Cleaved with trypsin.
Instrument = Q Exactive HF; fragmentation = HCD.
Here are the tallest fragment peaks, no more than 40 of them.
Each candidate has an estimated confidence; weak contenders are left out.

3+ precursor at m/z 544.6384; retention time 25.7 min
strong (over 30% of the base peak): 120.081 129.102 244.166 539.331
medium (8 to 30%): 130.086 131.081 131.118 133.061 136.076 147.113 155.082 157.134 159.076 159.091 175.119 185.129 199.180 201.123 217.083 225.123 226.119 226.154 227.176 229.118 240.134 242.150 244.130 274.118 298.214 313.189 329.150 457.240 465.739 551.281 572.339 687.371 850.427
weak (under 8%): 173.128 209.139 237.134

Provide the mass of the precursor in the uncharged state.
1630.893 Da = 3 × (m/z − 1.00728).

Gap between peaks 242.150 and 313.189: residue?
The gap amounts to 71.039; the matching residue is alanine (A) at residue mass 71.037.

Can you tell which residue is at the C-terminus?
K = lysine.

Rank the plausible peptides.
1. IQALLDKYN[+0.9840]AEKPK	99%

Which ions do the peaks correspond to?
y1-H2O 129.102, y1-NH3 130.086, immonium Y 136.076, y1 147.113, b2-NH3 225.123, y2-H2O 226.154, b2 242.150, y2 244.166, int(ALL) 298.214, b3 313.189, y5 572.339, y6 687.371, y7 850.427

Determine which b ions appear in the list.
b2 and b3.

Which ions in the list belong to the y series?
y1, y2, y5, y6 and y7.

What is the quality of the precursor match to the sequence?
Expected m/z 544.6383; deviation +0.2 ppm.

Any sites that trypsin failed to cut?
missed=1; after K7.